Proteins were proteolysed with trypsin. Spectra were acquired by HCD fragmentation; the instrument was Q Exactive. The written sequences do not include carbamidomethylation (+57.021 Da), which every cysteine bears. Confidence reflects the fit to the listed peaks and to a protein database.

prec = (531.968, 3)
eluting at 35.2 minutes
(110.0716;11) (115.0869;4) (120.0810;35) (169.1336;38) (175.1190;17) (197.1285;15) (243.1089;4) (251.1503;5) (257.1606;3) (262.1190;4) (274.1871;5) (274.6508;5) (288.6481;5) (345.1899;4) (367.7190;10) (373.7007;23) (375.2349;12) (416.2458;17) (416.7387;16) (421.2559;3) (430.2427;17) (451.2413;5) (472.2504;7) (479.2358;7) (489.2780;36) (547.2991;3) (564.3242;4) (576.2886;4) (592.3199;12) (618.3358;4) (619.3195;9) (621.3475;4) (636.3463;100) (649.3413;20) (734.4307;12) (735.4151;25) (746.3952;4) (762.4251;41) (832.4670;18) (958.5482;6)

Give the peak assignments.
110.0716: H immonium, 120.0810: F immonium, 169.1336: internal PV-CO, 175.1190: y(1), 197.1285: internal PV, 243.1089: b(3), 251.1503: internal HL, 257.1606: y(2)-NH3, 262.1190: internal FN, 274.1871: y(2), 375.2349: y(3), 416.7387: y(7)^2, 421.2559: internal HLGL, 430.2427: b(9)^2, 451.2413: a(5), 472.2504: y(4)-NH3, 479.2358: b(5), 489.2780: y(4), 564.3242: a(6), 592.3199: b(6), 618.3358: y(5)-H2O, 619.3195: y(5)-NH3, 621.3475: a(7), 636.3463: y(5), 649.3413: b(7), 734.4307: a(8), 735.4151: y(6), 762.4251: b(8), 832.4670: y(7), 958.5482: b(10)

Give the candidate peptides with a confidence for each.
GGQVHLGLPVFNTVR
Confidence in the match: secure, 99%
Not ruled out: n/a